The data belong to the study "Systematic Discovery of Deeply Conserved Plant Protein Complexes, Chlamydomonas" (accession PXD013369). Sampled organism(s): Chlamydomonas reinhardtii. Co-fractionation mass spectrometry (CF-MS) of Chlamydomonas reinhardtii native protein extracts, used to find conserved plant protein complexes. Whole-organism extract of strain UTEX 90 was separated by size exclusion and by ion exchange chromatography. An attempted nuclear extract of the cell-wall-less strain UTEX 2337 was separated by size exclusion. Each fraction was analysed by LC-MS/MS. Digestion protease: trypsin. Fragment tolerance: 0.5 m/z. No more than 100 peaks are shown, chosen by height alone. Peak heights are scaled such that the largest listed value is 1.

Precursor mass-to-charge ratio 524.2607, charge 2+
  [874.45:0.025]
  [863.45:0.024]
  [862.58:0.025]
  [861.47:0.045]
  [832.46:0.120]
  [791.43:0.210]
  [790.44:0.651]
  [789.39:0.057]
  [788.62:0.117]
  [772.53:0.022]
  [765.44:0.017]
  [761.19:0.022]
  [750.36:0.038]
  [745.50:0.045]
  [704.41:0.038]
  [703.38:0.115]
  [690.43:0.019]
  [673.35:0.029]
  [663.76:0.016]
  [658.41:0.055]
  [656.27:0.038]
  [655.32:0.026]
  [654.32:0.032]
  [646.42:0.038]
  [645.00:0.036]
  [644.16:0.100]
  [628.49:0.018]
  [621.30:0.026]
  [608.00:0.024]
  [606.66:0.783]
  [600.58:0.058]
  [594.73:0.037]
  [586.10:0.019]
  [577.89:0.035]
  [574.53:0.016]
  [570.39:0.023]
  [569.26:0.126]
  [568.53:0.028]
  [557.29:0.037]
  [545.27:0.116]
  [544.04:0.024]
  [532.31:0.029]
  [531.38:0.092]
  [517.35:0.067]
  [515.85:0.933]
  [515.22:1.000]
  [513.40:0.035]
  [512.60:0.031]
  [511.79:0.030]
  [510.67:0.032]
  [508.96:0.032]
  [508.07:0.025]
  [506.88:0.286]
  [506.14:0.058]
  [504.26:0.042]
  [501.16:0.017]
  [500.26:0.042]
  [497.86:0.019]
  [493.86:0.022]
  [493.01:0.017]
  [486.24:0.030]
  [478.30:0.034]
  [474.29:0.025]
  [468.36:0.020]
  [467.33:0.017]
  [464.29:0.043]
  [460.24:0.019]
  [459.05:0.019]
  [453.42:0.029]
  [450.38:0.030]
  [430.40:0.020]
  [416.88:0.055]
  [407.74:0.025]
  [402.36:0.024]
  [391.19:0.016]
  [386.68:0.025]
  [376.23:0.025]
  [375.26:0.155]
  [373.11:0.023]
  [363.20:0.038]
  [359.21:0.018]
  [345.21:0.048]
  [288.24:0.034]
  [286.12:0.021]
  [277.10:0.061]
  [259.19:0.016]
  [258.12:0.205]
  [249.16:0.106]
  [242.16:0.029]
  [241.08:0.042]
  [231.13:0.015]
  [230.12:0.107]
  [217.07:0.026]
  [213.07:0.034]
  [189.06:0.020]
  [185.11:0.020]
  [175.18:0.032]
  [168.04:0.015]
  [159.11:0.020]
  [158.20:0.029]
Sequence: WASGDGVSLR
Probability: 0.99
Could also be: none in contention
Matched intensity: 38%; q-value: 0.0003; Source protein: Uncharacterized protein (CHLRE_03g163050v5, A0A2K3DWJ1); Organism: Chlamydomonas reinhardtii; Measured neutral mass: 1046.507 Da; Order taken from the database: none
What each peak is: y_1 at 175.18; y_2 at 288.24; y_3 at 375.26; y_4 at 474.29; y_5 at 531.38; y_6 at 646.42; y_7 at 703.38; y_8 at 790.44; y_9 at 861.47; b_2 at 258.12; b_3 at 345.21; b_7 at 673.35; a_2 at 230.12; prec-18^2 at 515.22; y_3 iso1 at 376.23; y_5 iso1 at 532.31; y_7 iso1 at 704.41; y_8 iso1 at 791.43; y_9 iso1 at 862.58